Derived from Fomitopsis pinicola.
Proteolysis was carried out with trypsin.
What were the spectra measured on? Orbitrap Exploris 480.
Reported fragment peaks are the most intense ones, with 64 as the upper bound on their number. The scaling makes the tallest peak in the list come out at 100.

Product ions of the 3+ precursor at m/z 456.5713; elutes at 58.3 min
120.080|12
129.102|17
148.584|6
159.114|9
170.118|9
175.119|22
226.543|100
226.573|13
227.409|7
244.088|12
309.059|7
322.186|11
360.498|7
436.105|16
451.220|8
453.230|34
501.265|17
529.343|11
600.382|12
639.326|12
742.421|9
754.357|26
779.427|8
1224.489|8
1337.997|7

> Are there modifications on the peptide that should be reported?
Nope.

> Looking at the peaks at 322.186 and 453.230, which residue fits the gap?
Observed difference: 131.044. Matching residue: methionine (M). Residue mass: 131.040.

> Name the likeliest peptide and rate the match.
TKGDVLDSVMFR (99%)

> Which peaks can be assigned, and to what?
F immonium at 120.080; y1 at 175.119; y2 at 322.186; y3 at 453.230; b5 at 501.265; y5 at 639.326; y6 at 754.357